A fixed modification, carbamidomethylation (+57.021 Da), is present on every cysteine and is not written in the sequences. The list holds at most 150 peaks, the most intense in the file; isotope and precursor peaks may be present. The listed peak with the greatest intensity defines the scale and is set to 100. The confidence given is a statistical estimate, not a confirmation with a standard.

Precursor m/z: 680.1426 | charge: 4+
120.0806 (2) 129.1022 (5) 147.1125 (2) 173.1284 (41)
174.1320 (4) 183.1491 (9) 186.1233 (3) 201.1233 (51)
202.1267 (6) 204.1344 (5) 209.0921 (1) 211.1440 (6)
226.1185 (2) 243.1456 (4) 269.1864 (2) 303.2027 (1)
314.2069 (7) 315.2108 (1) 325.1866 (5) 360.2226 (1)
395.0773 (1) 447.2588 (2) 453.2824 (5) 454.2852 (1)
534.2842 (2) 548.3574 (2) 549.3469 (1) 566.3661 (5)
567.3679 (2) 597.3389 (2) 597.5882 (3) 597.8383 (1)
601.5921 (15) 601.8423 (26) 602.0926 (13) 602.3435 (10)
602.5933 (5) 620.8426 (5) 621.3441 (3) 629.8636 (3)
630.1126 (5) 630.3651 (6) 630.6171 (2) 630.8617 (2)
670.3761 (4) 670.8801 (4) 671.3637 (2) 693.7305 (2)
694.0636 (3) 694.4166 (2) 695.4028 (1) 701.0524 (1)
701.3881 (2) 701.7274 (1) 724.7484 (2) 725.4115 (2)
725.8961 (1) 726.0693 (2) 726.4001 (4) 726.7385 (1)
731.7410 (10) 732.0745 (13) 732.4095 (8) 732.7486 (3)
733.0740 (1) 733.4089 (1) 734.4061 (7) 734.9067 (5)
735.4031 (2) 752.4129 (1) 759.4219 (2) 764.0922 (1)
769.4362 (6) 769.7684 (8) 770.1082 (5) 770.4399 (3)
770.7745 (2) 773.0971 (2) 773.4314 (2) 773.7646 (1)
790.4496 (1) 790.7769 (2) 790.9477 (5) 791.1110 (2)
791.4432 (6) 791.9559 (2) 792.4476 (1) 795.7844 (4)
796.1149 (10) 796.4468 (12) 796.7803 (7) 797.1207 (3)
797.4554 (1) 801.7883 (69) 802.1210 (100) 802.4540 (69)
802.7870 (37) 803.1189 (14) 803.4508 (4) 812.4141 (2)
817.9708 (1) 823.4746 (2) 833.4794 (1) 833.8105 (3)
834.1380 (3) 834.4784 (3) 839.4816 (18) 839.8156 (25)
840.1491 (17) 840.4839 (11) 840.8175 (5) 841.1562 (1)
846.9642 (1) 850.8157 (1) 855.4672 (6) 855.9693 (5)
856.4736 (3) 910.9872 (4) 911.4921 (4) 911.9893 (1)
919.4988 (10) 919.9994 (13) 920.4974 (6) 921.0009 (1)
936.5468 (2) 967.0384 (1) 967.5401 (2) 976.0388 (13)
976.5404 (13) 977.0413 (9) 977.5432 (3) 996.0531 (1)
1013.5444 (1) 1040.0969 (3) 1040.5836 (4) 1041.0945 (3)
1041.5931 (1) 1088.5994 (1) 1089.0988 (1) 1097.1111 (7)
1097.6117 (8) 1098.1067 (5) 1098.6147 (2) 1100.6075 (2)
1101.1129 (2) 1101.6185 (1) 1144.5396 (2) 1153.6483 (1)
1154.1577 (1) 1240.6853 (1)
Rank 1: TVIPINKLQELQVNLVRSHSSGVGK as its M+1 isotope - 0.90
Calculated mass: 2715.5395 Da; Intensity explained: 84%; Bonds covered: 19 of 24; Species: Homo sapiens; Order taken from the database: T1-V2, N14-L15, V16-H19
Peak labels: 129.1022 y1-H2O, 147.1125 y1, 173.1284 a2, 174.1320 a2 isotope, 183.1491 int(IP-CO), 186.1233 y2-H2O, 201.1233 b2, 202.1267 b2 isotope, 204.1344 y2, 211.1440 int(IP), 243.1456 int(NK), 303.2027 y3, 314.2069 b3, 315.2108 b3 isotope, 325.1866 int(PIN), 360.2226 y4, 447.2588 y5, 453.2824 int(PINK), 454.2852 int(PINK) isotope, 534.2842 y6, 566.3661 int(PINKL), 567.3679 int(PINKL) isotope, 601.5921 y22++++, 601.8423 y22++++ isotope, 602.0926 y22++++ 2nd isotope, 602.3435 y22++++ 3rd isotope, 620.8426 y12++, 621.3441 y12++ isotope, 629.8636 y23++++, 630.1126 y23++++ isotope, 630.3651 y23++++ 2nd isotope, 630.6171 y23++++ 3rd isotope, 670.3761 y13++, 670.8801 y13++ isotope, 693.7305 y19+++, 694.0636 y19+++ isotope, 725.8961 y14-NH3++, 726.4001 y14-NH3++ isotope, 731.7410 y20+++, 732.0745 y20+++ isotope, 732.4095 y20+++ 2nd isotope, 732.7486 y20+++ 3rd isotope, 734.4061 y14++, 734.9067 y14++ isotope, 735.4031 y14++ 2nd isotope, 769.4362 y21+++, 769.7684 y21+++ isotope, 770.1082 y21+++ 2nd isotope, 770.4399 y21+++ 3rd isotope, 790.9477 y15++, 791.4432 y15++ isotope, 801.7883 y22+++, 802.1210 y22+++ isotope, 802.4540 y22+++ 2nd isotope, 802.7870 y22+++ 3rd isotope, 839.4816 y23+++, 839.8156 y23+++ isotope, 840.1491 y23+++ 2nd isotope, 840.4839 y23+++ 3rd isotope, 855.4672 y16++, 855.9693 y16++ isotope, 856.4736 y16++ 2nd isotope, 910.9872 y17-NH3++, 911.4921 y17-NH3++ isotope, 911.9893 y17-NH3++ 2nd isotope, 919.4988 y17++, 919.9994 y17++ isotope, 920.4974 y17++ 2nd isotope, 921.0009 y17++ 3rd isotope, 967.0384 y18-H2O++, 967.5401 y18-H2O++ isotope, 976.0388 y18++, 976.5404 y18++ isotope, 977.0413 y18++ 2nd isotope, 977.5432 y18++ 3rd isotope, 1013.5444 y10, 1040.0969 y19++, 1088.5994 y20-NH3++, 1089.0988 y20-NH3++ isotope, 1097.1111 y20++, 1097.6117 y20++ isotope, 1098.1067 y20++ 2nd isotope, 1098.6147 y20++ 3rd isotope, 1153.6483 y21++, 1154.1577 y21++ isotope, 1240.6853 y12

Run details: Species: Homo sapiens. Proteolysis was carried out with trypsin. Tandem mass spectra were obtained by HCD.